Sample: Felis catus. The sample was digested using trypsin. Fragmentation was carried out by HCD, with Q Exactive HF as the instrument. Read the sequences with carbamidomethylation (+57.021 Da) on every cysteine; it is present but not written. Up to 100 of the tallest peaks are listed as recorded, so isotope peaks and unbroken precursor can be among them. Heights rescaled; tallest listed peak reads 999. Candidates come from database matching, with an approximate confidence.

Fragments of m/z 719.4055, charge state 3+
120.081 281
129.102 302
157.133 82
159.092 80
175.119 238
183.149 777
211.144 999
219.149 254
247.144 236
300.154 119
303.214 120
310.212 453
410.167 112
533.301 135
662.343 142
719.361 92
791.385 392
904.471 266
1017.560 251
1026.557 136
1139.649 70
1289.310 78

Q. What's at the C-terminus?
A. R (arginine).

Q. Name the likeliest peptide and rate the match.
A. LADLKELWGLLIEETEKR
Confidence: 0.99

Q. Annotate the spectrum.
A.
| m/z | ion |
|---|---|
| 175.119 | y1 |
| 303.214 | y2 |
| 533.301 | y4 |
| 662.343 | y5 |
| 791.385 | y6 |
| 904.471 | y7 |
| 1017.560 | y8 |
| 300.154 | b3 |
| 1026.557 | b9 |
| 1139.649 | b10 |
| 157.133 | a2 |
| 159.092 | imm W |

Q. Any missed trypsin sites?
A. Number missed: 2, directly after K5 and K17.

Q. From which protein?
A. Spectrin beta chain (SPTBN1, A0ABI7VQT8), residues 1569 to 1586.

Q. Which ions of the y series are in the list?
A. y1, y2, y4, y5, y6, y7 and y8.

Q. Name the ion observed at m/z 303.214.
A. The peak at m/z 303.214 is assigned to y2, which represents the last 2 residues (KR), charge 1+.